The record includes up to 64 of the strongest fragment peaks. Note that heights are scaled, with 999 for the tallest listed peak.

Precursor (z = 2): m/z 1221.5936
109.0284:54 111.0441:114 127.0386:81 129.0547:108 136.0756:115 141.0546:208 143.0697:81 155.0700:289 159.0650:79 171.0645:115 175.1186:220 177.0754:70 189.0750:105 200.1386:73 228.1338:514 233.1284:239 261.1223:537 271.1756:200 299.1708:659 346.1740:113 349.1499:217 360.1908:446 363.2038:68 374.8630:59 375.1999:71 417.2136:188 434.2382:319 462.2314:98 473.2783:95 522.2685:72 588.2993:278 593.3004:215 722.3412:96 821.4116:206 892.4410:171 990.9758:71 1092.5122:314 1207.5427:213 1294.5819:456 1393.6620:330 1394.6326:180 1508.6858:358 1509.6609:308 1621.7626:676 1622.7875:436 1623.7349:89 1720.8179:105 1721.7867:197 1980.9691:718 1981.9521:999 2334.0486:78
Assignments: 175.1186 y1, 375.1999 y3, 522.2685 y4, 593.3004 y5, 892.4410 y8, 1092.5122 y10, 1207.5427 y11, 1294.5819 y12, 1393.6620 y13, 1508.6858 y14, 1980.9691 y18, 990.9758 y18²⁺, 228.1338 b3, 299.1708 b4, 462.2314 b5, 722.3412 b7, 821.4116 b8, 1621.7626 b16, 1720.8179 b17, 200.1386 a3, 271.1756 a4, 434.2382 a5, 233.1284 internal-YP-CO, 261.1223 internal-YP, 360.1908 internal-PYV, 588.2993 internal-PYVLD, 136.0756 imm. Y
Putative peptide: GGIAYPYVLDVSDAEAVEAFAER (prob. 99%)
Modified residues: none | Mass error: -1.0 ppm | Matched intensity: 64% | Bonds covered: 17 of 22 | Measured neutral mass: 2441.173 Da | Stretches of unproven order: G1-I3, P6-Y7, A14-E15, A21-E22

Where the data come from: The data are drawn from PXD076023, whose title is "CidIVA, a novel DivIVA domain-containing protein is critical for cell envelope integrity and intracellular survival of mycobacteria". Digestion: trypsin. These are HCD spectra acquired on orbitrap.